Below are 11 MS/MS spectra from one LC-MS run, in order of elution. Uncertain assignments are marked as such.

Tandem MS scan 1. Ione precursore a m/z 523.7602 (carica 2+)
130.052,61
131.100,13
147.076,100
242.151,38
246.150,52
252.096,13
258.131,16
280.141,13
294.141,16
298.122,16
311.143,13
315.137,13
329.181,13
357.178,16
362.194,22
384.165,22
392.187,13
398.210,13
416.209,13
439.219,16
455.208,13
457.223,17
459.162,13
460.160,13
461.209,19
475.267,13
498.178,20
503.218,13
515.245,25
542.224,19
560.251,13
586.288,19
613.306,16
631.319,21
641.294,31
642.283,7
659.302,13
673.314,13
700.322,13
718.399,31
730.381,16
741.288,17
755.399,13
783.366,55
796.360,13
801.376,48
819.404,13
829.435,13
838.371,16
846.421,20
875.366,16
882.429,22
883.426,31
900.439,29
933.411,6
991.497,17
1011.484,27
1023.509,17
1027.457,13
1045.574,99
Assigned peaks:
| m/z | ion |
|---|---|
| 130.052 | y1-NH3+ |
| 147.076 | y1+ |
| 242.151 | b2+ |
| 329.181 | b3+ |
| 515.245 | prec-NH3++ |
| 586.288 | b6+ |
| 700.322 | b7+ |
| 783.366 | b8-H2O+ |
| 801.376 | b8+ |
| 882.429 | b9-H2O+ |
| 883.426 | b9-NH3+ |
| 900.439 | b9+ |
| 933.411 | y9+ |
Rank 1: LQSAGENTVQ
Certainty: 0.99
Could also be: nothing close
Precursor mass error: +1.8 ppm
Cleavages seen: 7 of 9
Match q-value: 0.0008

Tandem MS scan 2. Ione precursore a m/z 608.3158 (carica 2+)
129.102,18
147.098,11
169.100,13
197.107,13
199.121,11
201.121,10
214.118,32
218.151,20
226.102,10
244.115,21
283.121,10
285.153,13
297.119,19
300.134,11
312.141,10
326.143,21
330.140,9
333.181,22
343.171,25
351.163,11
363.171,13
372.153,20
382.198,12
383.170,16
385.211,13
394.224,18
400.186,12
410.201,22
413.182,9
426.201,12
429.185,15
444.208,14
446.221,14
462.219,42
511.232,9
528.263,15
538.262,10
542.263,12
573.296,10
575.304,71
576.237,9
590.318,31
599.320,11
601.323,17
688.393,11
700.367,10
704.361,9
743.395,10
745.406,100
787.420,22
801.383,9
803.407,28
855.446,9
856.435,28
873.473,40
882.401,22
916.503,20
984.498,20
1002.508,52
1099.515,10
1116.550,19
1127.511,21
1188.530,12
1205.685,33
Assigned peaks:
| m/z | ion |
|---|---|
| 129.102 | y1-H2O+ |
| 201.121 | y2-NH3+ |
| 214.118 | b2+ |
| 218.151 | y2+ |
| 333.181 | y3+ |
| 372.153 | int NEQ |
| 444.208 | y4-H2O+ |
| 462.219 | y4+ |
| 575.304 | y5+ |
| 599.320 | prec-H2O++ |
| 688.393 | y6+ |
| 745.406 | y7+ |
| 855.446 | y8-H2O+ |
| 856.435 | y8-NH3+ |
| 873.473 | y8+ |
| 984.498 | y9-H2O+ |
| 1002.508 | y9+ |
| 1099.515 | y10-NH3+ |
| 1116.550 | y10+ |
Rank 1: VNEQGIIEDAK
Certainty: 0.99
Could also be: nothing close
Precursor mass error: +2.3 ppm
Cleavages seen: 9 of 10
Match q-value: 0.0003

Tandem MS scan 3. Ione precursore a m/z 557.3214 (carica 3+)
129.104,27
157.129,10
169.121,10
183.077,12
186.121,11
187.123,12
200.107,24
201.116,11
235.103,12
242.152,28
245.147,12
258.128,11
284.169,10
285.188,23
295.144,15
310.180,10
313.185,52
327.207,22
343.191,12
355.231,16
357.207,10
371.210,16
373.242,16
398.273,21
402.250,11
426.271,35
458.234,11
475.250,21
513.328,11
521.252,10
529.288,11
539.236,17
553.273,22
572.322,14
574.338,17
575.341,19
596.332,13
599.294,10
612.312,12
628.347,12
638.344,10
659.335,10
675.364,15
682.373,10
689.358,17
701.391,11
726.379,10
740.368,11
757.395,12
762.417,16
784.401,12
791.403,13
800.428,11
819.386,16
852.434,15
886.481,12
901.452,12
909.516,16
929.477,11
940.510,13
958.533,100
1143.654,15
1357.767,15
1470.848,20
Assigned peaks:
| m/z | ion |
|---|---|
| 183.077 | b2-NH3+ |
| 200.107 | b2+ |
| 285.188 | a3+ |
| 313.185 | b3+ |
| 371.210 | y3-NH3+ |
| 458.234 | y4-NH3+ |
| 572.322 | y11++ |
| 574.338 | y5+ |
| 762.417 | y7+ |
| 940.510 | y9-H2O+ |
| 958.533 | y9+ |
| 1143.654 | y11+ |
| 1357.767 | y13+ |
| 1470.848 | y14+ |
Rank 1: AQITLGKPVSTVSNVR
Certainty: 0.90
Could also be: nothing close
Precursor mass error: -5.9 ppm
Cleavages seen: 6 of 15
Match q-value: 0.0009

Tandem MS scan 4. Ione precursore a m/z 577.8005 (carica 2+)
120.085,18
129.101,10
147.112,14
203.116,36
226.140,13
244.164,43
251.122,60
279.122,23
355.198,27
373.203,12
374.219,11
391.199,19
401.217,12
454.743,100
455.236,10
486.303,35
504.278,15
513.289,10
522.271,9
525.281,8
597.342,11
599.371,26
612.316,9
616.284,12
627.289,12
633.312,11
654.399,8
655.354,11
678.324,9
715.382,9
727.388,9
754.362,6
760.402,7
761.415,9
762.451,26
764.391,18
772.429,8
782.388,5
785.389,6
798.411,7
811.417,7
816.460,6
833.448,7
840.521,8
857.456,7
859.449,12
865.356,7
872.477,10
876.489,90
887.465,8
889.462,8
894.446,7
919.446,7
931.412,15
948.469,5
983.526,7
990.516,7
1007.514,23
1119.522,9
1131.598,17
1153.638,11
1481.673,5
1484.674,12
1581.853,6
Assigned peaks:
| m/z | ion |
|---|---|
| 129.101 | y1-H2O+ |
| 147.112 | y1+ |
| 244.164 | y2+ |
| 251.122 | a2+ |
| 355.198 | y3-H2O+ |
| 373.203 | y3+ |
| 504.278 | int NYLL |
| 599.371 | y5+ |
| 782.388 | b6+ |
| 859.449 | y7-NH3+ |
| 876.489 | y7+ |
| 1007.514 | y8+ |
Rank 1: FMNYLLEPK
Certainty: 0.99
Could also be: nothing close
Precursor mass error: +2.0 ppm
Cleavages seen: 6 of 8
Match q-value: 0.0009

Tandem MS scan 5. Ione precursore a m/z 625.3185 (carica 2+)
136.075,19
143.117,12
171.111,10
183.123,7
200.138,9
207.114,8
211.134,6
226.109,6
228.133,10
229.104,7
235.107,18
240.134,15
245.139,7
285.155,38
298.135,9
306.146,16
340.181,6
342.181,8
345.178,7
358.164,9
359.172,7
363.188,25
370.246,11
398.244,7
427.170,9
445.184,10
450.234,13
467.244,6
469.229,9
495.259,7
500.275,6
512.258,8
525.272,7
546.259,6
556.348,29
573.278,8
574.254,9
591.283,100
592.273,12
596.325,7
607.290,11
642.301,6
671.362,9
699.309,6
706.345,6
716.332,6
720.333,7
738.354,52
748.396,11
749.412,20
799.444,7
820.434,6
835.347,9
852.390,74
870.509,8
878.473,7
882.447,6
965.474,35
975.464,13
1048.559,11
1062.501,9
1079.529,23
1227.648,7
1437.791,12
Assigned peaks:
| m/z | ion |
|---|---|
| 143.117 | a2+ |
| 171.111 | b2+ |
| 200.138 | int LN-CO |
| 228.133 | int LN |
| 285.155 | b3+ |
| 345.178 | y3-H2O+ |
| 359.172 | int NFP |
| 363.188 | y3+ |
| 370.246 | a4+ |
| 398.244 | b4+ |
| 495.259 | b5-NH3+ |
| 573.278 | y5-H2O+ |
| 574.254 | y5-NH3+ |
| 591.283 | y5+ |
| 720.333 | y6-H2O+ |
| 738.354 | y6+ |
| 852.390 | y7+ |
| 965.474 | y8+ |
| 1062.501 | y9-NH3+ |
| 1079.529 | y9+ |
Rank 1: GLNLNFPMSEK
Certainty: 0.99
Could also be: nothing close
Precursor mass error: +4.1 ppm
Cleavages seen: 6 of 10
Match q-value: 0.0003

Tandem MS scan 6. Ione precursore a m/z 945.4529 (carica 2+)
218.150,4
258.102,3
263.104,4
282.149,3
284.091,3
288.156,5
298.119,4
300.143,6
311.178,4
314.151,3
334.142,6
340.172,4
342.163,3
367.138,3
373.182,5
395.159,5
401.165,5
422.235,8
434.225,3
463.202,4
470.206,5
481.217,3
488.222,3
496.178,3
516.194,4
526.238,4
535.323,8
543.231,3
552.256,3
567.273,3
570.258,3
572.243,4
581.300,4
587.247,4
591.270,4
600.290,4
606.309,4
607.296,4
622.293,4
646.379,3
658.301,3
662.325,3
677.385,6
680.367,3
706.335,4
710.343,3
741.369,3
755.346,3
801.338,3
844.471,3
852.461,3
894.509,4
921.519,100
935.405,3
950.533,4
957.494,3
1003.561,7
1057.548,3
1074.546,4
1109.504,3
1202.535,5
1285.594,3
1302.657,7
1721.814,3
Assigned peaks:
| m/z | ion |
|---|---|
| 218.150 | y2+ |
| 422.235 | y4+ |
| 535.323 | y5+ |
| 587.247 | b6+ |
| 677.385 | y7+ |
| 1003.561 | y10+ |
Rank 1: (-17.03)-QAAFDAEGNPTQAALGFAK
Certainty: 0.90
Could also be: nothing close
Precursor mass error: -2.3 ppm
Cleavages seen: 6 of 18
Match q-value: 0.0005

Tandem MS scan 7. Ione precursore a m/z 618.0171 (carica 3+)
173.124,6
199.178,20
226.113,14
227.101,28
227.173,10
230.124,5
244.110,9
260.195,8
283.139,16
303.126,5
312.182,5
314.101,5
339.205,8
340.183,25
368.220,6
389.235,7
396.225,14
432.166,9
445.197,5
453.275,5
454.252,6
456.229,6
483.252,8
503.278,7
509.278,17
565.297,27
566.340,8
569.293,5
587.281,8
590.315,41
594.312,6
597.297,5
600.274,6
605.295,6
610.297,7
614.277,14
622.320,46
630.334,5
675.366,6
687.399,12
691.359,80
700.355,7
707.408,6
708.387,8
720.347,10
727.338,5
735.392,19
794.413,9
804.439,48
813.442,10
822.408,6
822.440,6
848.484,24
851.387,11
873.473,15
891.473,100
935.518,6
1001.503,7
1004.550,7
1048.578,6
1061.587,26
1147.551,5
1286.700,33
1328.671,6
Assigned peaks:
| m/z | ion |
|---|---|
| 199.178 | a2+ |
| 227.101 | int PE |
| 227.173 | b2+ |
| 260.195 | y2+ |
| 283.139 | int PQG |
| 303.126 | int TSN |
| 340.183 | int LPE |
| 389.235 | y3+ |
| 396.225 | int LPQG |
| 453.275 | b4+ |
| 483.252 | int PQGIS |
| 503.278 | y4+ |
| 565.297 | int PELPQ |
| 590.315 | y5+ |
| 622.320 | int PELPQG |
| 691.359 | y6+ |
| 804.439 | y7+ |
| 813.442 | y15++ |
| 848.484 | b8+ |
| 873.473 | y8-H2O+ |
| 891.473 | y8+ |
| 1004.550 | y9+ |
| 1061.587 | y10+ |
| 1286.700 | y12+ |
Rank 1: LLPELPQGISLTSNEIK
Certainty: 0.50
Could also be: LLPELPQGISITSNEIK, probability 0.50
The sequence fits with Ile and with Leu.

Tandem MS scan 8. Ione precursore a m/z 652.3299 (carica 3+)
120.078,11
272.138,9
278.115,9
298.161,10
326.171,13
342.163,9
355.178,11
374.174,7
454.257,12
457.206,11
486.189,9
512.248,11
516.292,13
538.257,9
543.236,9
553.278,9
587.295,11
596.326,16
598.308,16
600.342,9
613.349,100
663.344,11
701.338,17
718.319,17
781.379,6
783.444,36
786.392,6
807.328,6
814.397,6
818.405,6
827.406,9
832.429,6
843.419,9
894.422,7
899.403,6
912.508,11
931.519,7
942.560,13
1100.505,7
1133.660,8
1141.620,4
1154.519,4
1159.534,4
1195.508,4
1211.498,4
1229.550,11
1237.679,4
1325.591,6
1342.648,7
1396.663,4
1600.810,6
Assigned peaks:
| m/z | ion |
|---|---|
| 326.171 | int PDL |
| 516.292 | y4+ |
| 596.326 | y5-NH3+ |
| 613.349 | y5+ |
| 718.319 | b7+ |
| 783.444 | y7+ |
| 912.508 | y8+ |
| 1154.519 | b11-H2O+ |
| 1229.550 | b12+ |
| 1237.679 | y11+ |
| 1325.591 | b13-NH3+ |
| 1342.648 | b13+ |
Rank 1: VSNSAQMPDLEGLPPMLR
Certainty: 0.90
Could also be: nothing close
Precursor mass error: +1.4 ppm
Cleavages seen: 6 of 17
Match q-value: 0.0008

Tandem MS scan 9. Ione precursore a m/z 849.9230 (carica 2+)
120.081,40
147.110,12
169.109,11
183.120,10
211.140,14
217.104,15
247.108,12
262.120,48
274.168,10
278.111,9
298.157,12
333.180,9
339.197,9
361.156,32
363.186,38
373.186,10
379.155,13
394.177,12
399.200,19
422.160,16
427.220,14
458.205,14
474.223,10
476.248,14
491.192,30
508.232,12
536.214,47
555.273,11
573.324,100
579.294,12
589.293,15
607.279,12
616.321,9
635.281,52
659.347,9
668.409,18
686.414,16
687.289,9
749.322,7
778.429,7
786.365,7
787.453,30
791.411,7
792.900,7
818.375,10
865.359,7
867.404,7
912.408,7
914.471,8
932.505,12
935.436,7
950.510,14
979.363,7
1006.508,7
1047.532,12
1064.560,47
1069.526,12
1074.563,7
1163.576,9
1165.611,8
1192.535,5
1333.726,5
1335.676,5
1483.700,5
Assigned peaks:
| m/z | ion |
|---|---|
| 120.081 | imm F |
| 147.110 | y1+ |
| 247.108 | a2+ |
| 262.120 | int FN |
| 278.111 | int NY |
| 363.186 | y3+ |
| 394.177 | a3+ |
| 427.220 | int PLSE |
| 536.214 | b4+ |
| 573.324 | y5+ |
| 635.281 | b5+ |
| 686.414 | y6+ |
| 749.322 | b6+ |
| 787.453 | y7+ |
| 932.505 | y8-H2O+ |
| 950.510 | y8+ |
| 1047.532 | y9-NH3+ |
| 1064.560 | y9+ |
Rank 1: (-17.03)-QYFNVNYTLPLSEK
Certainty: 0.99
Could also be: nothing close
Precursor mass error: +0.8 ppm
Cleavages seen: 8 of 13
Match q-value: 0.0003

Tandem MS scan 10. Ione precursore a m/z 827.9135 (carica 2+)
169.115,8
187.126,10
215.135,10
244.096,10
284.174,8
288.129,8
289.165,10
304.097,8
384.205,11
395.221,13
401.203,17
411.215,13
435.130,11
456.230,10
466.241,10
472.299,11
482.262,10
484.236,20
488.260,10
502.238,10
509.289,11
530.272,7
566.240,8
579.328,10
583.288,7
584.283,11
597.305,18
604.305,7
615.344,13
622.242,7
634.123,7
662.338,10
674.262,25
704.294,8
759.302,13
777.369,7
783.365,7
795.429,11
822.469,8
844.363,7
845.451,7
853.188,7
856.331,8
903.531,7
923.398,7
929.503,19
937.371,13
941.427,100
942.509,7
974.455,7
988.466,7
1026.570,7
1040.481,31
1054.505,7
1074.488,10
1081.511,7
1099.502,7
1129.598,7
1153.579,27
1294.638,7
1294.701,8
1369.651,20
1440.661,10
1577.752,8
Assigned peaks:
| m/z | ion |
|---|---|
| 401.203 | int LASE |
| 484.236 | b5-H2O+ |
| 615.344 | b6+ |
| 674.262 | y6+ |
| 844.363 | y8+ |
| 923.398 | y9-H2O+ |
| 941.427 | y9+ |
| 1040.481 | y10+ |
| 1153.579 | y11+ |
| 1369.651 | y13+ |
| 1440.661 | y14+ |
Rank 1: TLASEIVPAVC[+45.9877]GSSFK
Certainty: 0.90
Could also be: nothing close

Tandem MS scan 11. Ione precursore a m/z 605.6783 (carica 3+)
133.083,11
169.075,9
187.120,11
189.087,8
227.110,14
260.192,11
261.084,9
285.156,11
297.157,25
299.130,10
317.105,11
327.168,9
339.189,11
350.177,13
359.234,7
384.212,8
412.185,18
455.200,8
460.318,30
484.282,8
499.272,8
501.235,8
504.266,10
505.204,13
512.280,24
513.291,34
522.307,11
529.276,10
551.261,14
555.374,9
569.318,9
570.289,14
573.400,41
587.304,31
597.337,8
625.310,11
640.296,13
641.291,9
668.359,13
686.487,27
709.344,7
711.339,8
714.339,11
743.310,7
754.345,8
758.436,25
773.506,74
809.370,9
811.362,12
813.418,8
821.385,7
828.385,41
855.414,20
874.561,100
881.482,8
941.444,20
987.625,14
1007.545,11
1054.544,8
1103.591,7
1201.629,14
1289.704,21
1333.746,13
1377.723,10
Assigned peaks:
| m/z | ion |
|---|---|
| 260.192 | y2+ |
| 460.318 | y4+ |
| 512.280 | b6+ |
| 573.400 | y5+ |
| 686.487 | y6+ |
| 714.339 | b8+ |
| 773.506 | y7+ |
| 811.362 | b9-NH3+ |
| 828.385 | b9+ |
| 874.561 | y8+ |
Rank 1: VAQGGVSDNLTSLLTVLK
Certainty: 0.99
Could also be: nothing close
Precursor mass error: -1.0 ppm
Cleavages seen: 9 of 17
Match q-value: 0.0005

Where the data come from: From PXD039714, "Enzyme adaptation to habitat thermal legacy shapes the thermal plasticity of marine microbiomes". Native proteomes of marine sediment microbial communities from sites along a latitudinal temperature gradient were analysed by shotgun proteomics. The study asks whether enzyme thermal adaptation to habitat temperature (mean annual temperature and variability) explains microbiome thermal plasticity. The digestion used trypsin. Analysis was carried out on TripleTOF 5600.